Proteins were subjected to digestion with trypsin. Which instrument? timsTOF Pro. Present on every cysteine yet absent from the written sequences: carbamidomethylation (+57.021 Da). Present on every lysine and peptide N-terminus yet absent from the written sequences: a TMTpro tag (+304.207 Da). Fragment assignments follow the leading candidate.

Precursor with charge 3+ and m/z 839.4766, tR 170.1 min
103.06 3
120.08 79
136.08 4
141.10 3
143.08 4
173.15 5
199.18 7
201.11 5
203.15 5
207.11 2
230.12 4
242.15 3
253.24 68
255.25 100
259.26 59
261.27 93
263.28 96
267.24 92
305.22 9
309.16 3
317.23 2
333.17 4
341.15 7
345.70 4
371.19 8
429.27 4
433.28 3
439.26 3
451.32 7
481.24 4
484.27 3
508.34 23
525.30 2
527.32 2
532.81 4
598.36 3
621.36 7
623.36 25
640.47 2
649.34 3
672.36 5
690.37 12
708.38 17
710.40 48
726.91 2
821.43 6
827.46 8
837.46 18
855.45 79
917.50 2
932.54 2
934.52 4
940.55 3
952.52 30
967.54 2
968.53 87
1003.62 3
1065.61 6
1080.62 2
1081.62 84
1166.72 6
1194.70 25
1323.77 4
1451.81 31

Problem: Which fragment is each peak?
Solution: {"451.32": "y1 +K", "508.34": "y2 +G", "623.36": "y3 +D", "710.40": "y4 +S", "952.52": "y6 +LE", "1065.61": "y7 +I", "621.36": "b3 +QST", "708.38": "b4 +S", "855.45": "b5 +F", "968.53": "b6 +L", "1081.62": "b7 +L", "1194.70": "b8 +L", "1451.81": "b10 +QE", "821.43": "y5-H2O", "934.52": "y6-H2O", "690.37": "b4-H2O", "827.46": "a5", "940.55": "a6", "242.15": "int. LQ", "371.19": "int. LQE", "484.27": "int. LLQE", "120.08": "Imm-F"}

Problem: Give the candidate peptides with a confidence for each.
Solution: QSTSFLLLQEILESDGK (confidence 99%)

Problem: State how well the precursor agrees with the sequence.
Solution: Taking 839.4750 as the calculated m/z, the error equals +1.9 ppm.

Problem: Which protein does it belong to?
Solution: PDZ and LIM domain 1 (elfin) (Pdlim1, G3HXY1), residues 212 to 228 (not unique: other genes encoding it, 1).